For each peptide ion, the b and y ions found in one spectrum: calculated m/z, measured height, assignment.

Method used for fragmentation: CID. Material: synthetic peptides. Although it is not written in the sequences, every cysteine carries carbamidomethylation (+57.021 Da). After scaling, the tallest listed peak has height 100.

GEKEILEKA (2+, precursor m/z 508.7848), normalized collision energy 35
187.071|9[b2] 218.150|26[y2] 222.608|11[b4^2+]
230.642|2[y4^2+] 315.166|9[b3] 347.193|9[y3]
400.213|9[b7^2+] 415.753|93[y7^2+] 444.209|30[b4]
460.277|35[y4] 464.261|46[b8^2+] 480.274|20[y8^2+]
557.293|43[b5] 573.361|28[y5] 670.377|50[b6]
702.403|61[y6] 799.420|100[b7] 830.498|37[y7]

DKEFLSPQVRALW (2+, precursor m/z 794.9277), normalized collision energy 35
244.129|3[b2] 318.181|2[y2] 373.172|8[b3]
389.218|2[y3] 435.253|2[y7^2+] 473.237|2[b8^2+]
520.240|13[b4] 522.772|1[b9^2+] 535.311|3[y9^2+]
545.319|20[y4] 600.822|7[b10^2+] 608.846|3[y10^2+]
633.324|32[b5] 636.341|26[b11^2+] 644.388|10[y5]
673.367|3[y11^2+] 692.883|95[b12^2+] 720.356|30[b6]
737.414|48[y12^2+] 772.446|25[y6] 817.409|3[b7]
869.499|96[y7] 945.468|5[b8] 956.531|100[y8]
1044.536|12[b9] 1069.615|39[y9] 1200.637|5[b10]
1216.684|29[y10] 1271.674|5[b11] 1345.726|19[y11]
1384.758|4[b12]

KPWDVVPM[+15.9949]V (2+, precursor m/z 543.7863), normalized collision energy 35
226.155|1[b2] 265.122|3[y2] 313.668|2[b5^2+]
362.174|88[y3] 363.203|14[b6^2+] 412.234|3[b3]
461.243|4[y4] 485.247|23[b8^2+] 626.330|5[b5]
725.398|100[b6] 822.451|1[b7] 969.486|2[b8]

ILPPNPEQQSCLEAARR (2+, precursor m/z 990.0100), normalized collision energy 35
473.294|5[y4] 535.324|3[b5] 609.804|3[y10^2+]
722.852|11[y12^2+] 761.419|3[b7] 779.873|3[y13^2+]
828.400|4[y14^2+] 875.452|2[y7] 876.926|100[y15^2+]
933.468|1[y16^2+] 962.484|2[y8] 1218.601|4[y10]
1444.696|2[y12] 1506.726|2[b13] 1655.792|2[y14]
1804.901|3[b16]

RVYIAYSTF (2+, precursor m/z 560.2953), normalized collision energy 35
166.086|26[y1] 267.134|32[y2] 354.166|43[y3]
383.716|4[b6^2+] 419.240|11[b3] 427.232|9[b7^2+]
477.756|100[b8^2+] 517.229|30[y4] 532.324|43[b4]
588.266|13[y5] 603.361|34[b5] 701.350|4[y6]
766.425|98[b6] 853.457|53[b7] 954.504|85[b8]

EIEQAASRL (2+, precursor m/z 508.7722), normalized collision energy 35
243.134|7[b2] 288.203|13[y2] 323.188|5[y6^2+]
372.177|5[b3] 375.235|43[y3] 387.709|16[y7^2+]
443.225|100[b8^2+] 444.251|2[y8^2+] 446.272|44[y4]
500.235|28[b4] 517.309|26[y5] 571.272|9[b5]
642.309|6[b6] 645.368|15[y6] 729.341|3[b7]
774.410|15[y7] 885.442|6[b8]

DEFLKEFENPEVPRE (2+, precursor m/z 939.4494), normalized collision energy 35
392.145|30[b3] 401.214|72[y3] 455.221|2[b7^2+]
500.283|35[y4] 505.229|12[b4] 519.743|2[b8^2+]
576.764|1[b9^2+] 623.291|2[y10^2+] 629.325|6[y5]
633.324|5[b5] 687.338|31[y11^2+] 689.812|2[b11^2+]
726.378|100[y6] 739.346|3[b12^2+] 743.880|11[y12^2+]
762.367|29[b6] 787.872|3[b13^2+] 817.415|38[y13^2+]
840.421|95[y7] 865.923|29[b14^2+] 881.936|93[y14^2+]
909.435|23[b7] 969.464|32[y8] 1038.478|41[b8]
1116.532|65[y9] 1152.521|23[b9] 1245.575|65[y10]
1249.573|3[b10] 1373.670|23[y11] 1378.616|13[b11]
1477.685|46[b12] 1486.754|3[y12]

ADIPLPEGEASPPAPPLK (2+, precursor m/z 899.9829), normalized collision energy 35
397.208|4[b4] 454.302|12[y4] 510.292|8[b5]
622.392|1[y6] 645.340|24[y13^2+] 719.445|19[y7]
736.388|2[b7] 750.409|100[y15^2+] 806.477|8[y8]
877.514|5[y9] 922.452|1[b9] 993.489|3[b10]
1006.557|1[y10] 1063.578|5[y11] 1080.521|10[b11]
1289.674|35[y13] 1345.663|11[b14] 1402.758|1[y14]
1499.810|3[y15]

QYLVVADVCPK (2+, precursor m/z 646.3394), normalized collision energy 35
244.166|9[y2] 292.129|10[b2] 345.168|1[y6^2+]
404.196|17[y3] 405.213|19[b3] 444.236|7[y8^2+]
500.778|5[y9^2+] 503.265|12[y4] 504.282|19[b4]
582.310|4[y10^2+] 603.350|12[b5] 618.292|38[y5]
674.387|11[b6] 689.329|67[y6] 788.397|100[y7]
789.414|25[b7] 887.466|29[y8] 888.483|14[b8]
1000.550|24[y9] 1048.513|7[b9] 1145.566|5[b10]
1163.613|1[y10]

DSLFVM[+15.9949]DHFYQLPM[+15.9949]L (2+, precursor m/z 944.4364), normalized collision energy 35
376.190|48[y3] 489.274|10[y4] 617.333|3[y5]
700.303|8[b11^2+] 756.845|4[b12^2+] 780.396|2[y6]
786.865|1[y12^2+] 805.371|5[b13^2+] 878.889|16[b14^2+]
927.464|4[y7] 1108.477|2[b9] 1179.550|1[y9]
1271.540|12[b10] 1326.586|2[y10] 1399.599|18[b11]
1425.654|1[y11] 1512.683|100[b12]

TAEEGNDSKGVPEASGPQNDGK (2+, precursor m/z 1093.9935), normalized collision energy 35
319.161|2[y3] 431.177|4[b4] 433.204|4[y4]
488.199|3[b5] 544.746|9[b11^2+] 561.263|2[y5]
599.789|3[y12^2+] 602.242|6[b6] 658.315|42[y6]
715.337|36[y7] 717.269|59[b7] 735.863|9[y15^2+]
793.376|2[y16^2+] 802.369|55[y8] 804.301|15[b8]
813.866|3[b17^2+] 850.398|7[y17^2+] 873.406|79[y9]
878.908|29[y18^2+] 932.396|27[b9] 934.917|13[b19^2+]
943.430|38[y19^2+] 989.417|19[b10] 992.430|23[b20^2+]
1002.449|11[y10] 1007.951|25[y20^2+] 1020.941|4[b21^2+]
1043.470|10[y21^2+] 1088.485|5[b11] 1099.501|81[y11]
1185.538|2[b12] 1198.570|11[y12] 1255.591|72[y13]
1314.581|34[b13] 1383.686|12[y14] 1385.618|32[b14]
1470.718|100[y15] 1472.650|25[b15] 1529.671|13[b16]
1585.745|9[y16] 1699.788|1[y17] 1754.783|3[b18]
1756.810|3[y18] 1868.826|6[b19] 1983.853|26[b20]

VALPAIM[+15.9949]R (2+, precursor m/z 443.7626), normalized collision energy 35
171.113|17[b2] 175.119|11[y1] 253.641|2[y4^2+]
284.197|31[b3] 302.168|26[y5^2+] 322.154|2[y2]
358.710|55[y6^2+] 381.250|3[b4] 394.228|3[y7^2+]
435.238|22[y3] 506.276|2[y4] 565.371|2[b6]
603.328|100[y5] 712.406|1[b7] 716.412|13[y6]
787.449|1[y7]

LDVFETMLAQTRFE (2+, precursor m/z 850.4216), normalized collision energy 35
295.129|39[y2] 328.187|4[b3] 451.230|38[y3]
475.255|4[b4] 552.278|81[y4] 604.298|16[b5]
680.336|81[y5] 686.832|5[y11^2+] 703.361|82[b12^2+]
705.345|13[b6] 736.366|4[y12^2+] 751.373|100[y6]
776.895|63[b13^2+] 793.880|3[y13^2+] 836.386|16[b7]
864.457|51[y7] 949.470|46[b8] 995.498|23[y8]
1020.507|44[b9] 1096.546|30[y9] 1148.566|32[b10]
1225.588|14[y10] 1249.613|22[b11] 1372.657|8[y11]
1405.714|87[b12] 1552.783|1[b13]

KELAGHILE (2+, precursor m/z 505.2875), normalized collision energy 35
148.060|3[y1] 258.145|3[b2] 261.145|22[y2]
318.677|9[b6^2+] 371.229|6[b3] 374.229|4[y3]
375.219|51[b7^2+] 376.719|3[y7^2+] 431.761|100[b8^2+]
441.240|3[y8^2+] 442.266|11[b4] 499.287|8[b5]
511.287|1[y4] 568.309|9[y5] 636.346|26[b6]
639.346|9[y6] 749.430|60[b7] 752.430|13[y7]
862.515|8[b8] 881.473|21[y8]